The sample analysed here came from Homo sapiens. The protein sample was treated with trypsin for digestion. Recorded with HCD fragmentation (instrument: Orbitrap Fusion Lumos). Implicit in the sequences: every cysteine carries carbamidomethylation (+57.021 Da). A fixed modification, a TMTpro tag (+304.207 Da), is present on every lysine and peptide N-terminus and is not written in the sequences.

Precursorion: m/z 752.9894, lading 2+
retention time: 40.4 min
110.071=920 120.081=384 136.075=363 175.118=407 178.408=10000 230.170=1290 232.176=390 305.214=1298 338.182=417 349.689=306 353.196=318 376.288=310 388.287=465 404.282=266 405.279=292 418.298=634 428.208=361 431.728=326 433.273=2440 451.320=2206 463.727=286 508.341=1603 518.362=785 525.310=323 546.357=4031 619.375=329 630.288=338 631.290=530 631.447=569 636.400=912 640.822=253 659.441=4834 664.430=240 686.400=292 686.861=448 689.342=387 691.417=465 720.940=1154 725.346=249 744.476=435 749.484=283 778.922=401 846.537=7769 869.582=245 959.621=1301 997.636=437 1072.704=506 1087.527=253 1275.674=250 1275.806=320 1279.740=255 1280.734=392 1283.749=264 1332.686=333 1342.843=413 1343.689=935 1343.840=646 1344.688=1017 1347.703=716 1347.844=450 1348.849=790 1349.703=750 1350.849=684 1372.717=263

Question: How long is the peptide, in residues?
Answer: Length: 8 residues.

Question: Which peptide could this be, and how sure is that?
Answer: QIIPLQGK (confidence 99%)

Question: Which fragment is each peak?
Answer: y1 = 451.32 | y2 = 508.34 | y3 = 636.40 | y4 = 749.48 | y5 = 846.54 | y6 = 959.62 | y7 = 1072.70 | b1 = 433.27 | b2 = 546.36 | b3 = 659.44 | b5 = 869.58 | b6 = 997.64 | y3-17 = 619.38 | a1 = 405.28 | a2 = 518.36 | a3 = 631.45 | prec-17^2 = 744.48 | intact tag = 305.21

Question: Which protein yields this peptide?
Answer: Anoctamin-8 (ANO8, Q9HCE9), residues 980 to 987.

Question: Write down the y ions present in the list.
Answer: y1, y2, y3, y4, y5, y6 and y7.